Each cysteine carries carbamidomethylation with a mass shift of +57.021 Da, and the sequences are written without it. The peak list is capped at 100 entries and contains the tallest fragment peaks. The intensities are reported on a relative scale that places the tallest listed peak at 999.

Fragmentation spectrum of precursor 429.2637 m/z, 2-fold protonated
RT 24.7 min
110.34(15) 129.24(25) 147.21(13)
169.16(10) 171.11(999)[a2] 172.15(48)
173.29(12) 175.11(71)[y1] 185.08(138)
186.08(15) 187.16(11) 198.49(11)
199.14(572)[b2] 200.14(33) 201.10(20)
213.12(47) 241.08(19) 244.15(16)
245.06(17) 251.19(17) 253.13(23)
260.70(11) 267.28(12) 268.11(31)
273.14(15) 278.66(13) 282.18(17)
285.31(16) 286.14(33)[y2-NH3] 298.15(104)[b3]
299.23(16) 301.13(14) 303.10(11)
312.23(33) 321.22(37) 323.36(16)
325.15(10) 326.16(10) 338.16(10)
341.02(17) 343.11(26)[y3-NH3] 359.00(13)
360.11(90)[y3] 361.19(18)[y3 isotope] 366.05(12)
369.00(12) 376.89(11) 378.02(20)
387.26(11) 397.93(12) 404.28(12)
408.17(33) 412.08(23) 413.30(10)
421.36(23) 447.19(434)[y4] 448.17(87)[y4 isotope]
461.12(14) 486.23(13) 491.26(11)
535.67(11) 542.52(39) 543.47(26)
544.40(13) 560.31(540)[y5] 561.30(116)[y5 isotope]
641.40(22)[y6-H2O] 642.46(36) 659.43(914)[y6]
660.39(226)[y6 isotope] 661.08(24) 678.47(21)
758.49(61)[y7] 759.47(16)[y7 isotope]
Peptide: VVVLSGQR
Conf.: 99%
Modifications: none; Chemical formula: C37H68N12O11; Error: -0.2 ppm; Neutral mass: 856.513 Da; Residues the ladder does not order: G6-Q7

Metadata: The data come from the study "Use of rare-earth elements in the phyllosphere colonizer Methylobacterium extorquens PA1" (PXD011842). Sample: Methylorubrum extorquens PA1. Sample details: strain: PA1; material: bacterial cells. Digested with trypsin. The peptide ions were fragmented by HCD; the mass spectrometer was Orbitrap Fusion. Fragments were measured at unit resolution, so match them within 0.5 m/z.